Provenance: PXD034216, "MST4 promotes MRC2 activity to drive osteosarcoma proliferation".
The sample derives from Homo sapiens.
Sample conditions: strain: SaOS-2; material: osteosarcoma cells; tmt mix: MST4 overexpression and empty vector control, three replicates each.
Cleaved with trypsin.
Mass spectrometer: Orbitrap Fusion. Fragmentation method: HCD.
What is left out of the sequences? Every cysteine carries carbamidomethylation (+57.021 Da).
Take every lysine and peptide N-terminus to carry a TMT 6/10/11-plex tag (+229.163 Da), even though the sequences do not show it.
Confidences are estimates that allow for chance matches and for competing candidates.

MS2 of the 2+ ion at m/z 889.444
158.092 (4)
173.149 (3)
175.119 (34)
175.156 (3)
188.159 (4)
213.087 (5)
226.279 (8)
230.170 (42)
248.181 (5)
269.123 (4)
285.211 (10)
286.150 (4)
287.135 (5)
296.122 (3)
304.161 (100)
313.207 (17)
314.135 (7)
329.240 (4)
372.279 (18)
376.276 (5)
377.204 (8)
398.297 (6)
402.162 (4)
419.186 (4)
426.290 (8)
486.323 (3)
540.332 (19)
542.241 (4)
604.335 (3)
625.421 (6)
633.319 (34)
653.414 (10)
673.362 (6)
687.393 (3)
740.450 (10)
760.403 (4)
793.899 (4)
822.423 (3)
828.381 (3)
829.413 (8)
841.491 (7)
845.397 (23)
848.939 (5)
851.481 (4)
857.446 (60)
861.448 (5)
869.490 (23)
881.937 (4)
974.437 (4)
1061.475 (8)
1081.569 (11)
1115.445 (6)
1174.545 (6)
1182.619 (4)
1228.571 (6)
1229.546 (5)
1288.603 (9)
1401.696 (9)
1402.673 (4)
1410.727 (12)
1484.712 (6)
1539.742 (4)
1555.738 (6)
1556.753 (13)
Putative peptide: M[+15.9949]INLSEPDTIDER - confident
Matched intensity: 70%
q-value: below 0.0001
Taxon: Homo sapiens
Residues the ladder does not order: P7-D8, T9-I10
Fragment ions: 304.161 y2, 857.446 precursor-CH4SO^2+, 230.170 whole tag, 633.319 y5, 175.119 y1, 845.397 y7, 869.490 b6-CH4SO, 540.332 b3-CH4SO, 1410.727 b11-CH4SO, 1081.569 b8-CH4SO, 740.450 b5-CH4SO, 653.414 b4-CH4SO, 1401.696 y12, 1288.603 y11, 1061.475 y9, 377.204 b1, 426.290 b2-CH4SO, 314.135 internal SEP, 1174.545 y10, 287.135 y2-NH3, 402.162 y3-NH3, 286.150 y2-H2O, 974.437 y8, 542.241 internal PDTID, 419.186 y3, 158.092 y1-NH3, 1182.619 b9-CH4SO, 604.335 b3, 828.381 y7-NH3, 296.122 internal SEP-H2O